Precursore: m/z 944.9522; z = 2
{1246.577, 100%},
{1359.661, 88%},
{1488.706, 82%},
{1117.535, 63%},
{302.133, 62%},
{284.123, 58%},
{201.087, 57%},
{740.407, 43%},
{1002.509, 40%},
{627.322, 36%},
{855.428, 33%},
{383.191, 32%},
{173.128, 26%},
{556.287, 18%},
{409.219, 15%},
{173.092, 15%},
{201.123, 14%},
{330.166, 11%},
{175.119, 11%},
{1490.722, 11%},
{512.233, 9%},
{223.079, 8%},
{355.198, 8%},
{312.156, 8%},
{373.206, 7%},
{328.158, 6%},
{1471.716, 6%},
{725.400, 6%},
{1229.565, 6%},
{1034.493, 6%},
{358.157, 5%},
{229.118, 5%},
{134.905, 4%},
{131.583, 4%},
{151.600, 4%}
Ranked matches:
1) AETVELEDFDIAFSFR, 0.99
PTMs: none
Theoretical neutral mass: 1887.8891 Da
Error: +0.4 ppm
Protein match: Uncharacterized protein (NVIE_004740, A0A060HH42)
Protein positions: 2-17
Measured neutral mass: 1887.890 Da
Order not fixed by the main ion series: A1-E2, S14-F15
Fragment annotation: a2 (173.092), internal TV-28 (173.128), y1 (175.119), b2 (201.087), internal TV (201.123), internal VE (229.118), b3-18 (284.123), b3 (302.133), internal ETV-18 (312.156), internal ETV (330.166), b4-18 (383.191), y3 (409.219), b5-18 (512.233), y4 (556.287), y5 (627.322), y6 (740.407), y7 (855.428), y8 (1002.509), y9 (1117.535), y10-17 (1229.565), y10 (1246.577), y11 (1359.661), y12 (1488.706)

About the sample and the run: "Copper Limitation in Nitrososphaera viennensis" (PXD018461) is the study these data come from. Organism: Nitrososphaera viennensis EN76. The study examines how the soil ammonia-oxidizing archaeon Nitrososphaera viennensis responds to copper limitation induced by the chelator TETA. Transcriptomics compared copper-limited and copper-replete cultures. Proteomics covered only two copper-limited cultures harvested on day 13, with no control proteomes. The sample: strain: EN76; material: cells; treatment: copper limitation (TETA chelator); time: 13 days; extract: TRIzol protein extract. Digestion of the proteins employed trypsin. Source instrument: Q Exactive Plus. The peak lists were processed by MaxQuant, which moves fragments of known charge to their 1+ m/z.